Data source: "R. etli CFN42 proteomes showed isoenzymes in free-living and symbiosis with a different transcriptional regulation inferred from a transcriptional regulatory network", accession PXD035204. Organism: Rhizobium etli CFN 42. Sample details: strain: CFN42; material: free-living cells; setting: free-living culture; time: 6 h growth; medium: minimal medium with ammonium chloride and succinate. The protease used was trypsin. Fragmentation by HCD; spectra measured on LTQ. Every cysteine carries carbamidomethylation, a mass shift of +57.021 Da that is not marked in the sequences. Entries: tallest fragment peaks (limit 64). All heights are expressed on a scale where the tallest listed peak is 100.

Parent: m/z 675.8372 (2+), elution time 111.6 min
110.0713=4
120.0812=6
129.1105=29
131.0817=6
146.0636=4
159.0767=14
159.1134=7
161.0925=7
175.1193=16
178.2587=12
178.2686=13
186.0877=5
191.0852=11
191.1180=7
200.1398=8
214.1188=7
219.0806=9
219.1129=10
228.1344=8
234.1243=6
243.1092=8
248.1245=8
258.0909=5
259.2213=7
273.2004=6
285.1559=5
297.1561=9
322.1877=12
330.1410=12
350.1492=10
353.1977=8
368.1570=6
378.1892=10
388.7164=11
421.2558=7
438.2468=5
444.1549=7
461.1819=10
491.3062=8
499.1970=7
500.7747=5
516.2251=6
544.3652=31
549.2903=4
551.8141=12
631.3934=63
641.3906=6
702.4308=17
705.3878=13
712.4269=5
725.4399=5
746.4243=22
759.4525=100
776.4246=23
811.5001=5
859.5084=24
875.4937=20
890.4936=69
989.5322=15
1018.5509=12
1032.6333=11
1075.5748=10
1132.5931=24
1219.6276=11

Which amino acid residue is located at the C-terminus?
Arginine (R).

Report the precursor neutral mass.
1349.660 Da, found by subtracting 1.00728 from the m/z and multiplying the difference by 2.

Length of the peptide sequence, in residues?
Number of residues: 13.

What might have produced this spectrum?
MSGGQMGAPIVFR (confidence 0.99)

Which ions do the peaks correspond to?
[(175.1193, "y1"), (322.1877, "y2"), (421.2558, "y3"), (631.3934, "y5"), (702.4308, "y6"), (759.4525, "y7"), (890.4936, "y8"), (1018.5509, "y9"), (1075.5748, "y10"), (1132.5931, "y11"), (1219.6276, "y12"), (219.0806, "b2"), (461.1819, "b5"), (258.0909, "b3-H2O"), (444.1549, "b5-NH3"), (191.0852, "a2"), (186.0877, "int GQ"), (243.1092, "int GGQ"), (330.1410, "int SGGQ"), (120.0812, "imm(F)")]

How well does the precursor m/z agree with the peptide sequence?
The mass error is +1.1 ppm, as the calculated m/z is 675.8365.

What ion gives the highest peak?
For m/z 759.4525, the assignment is y7: the last 7 residues (GAPIVFR), charge 1+.

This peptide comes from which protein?
Pyruvate dehydrogenase E1 component subunit beta (pdhA2, Q2K8W6), residues 242 to 254.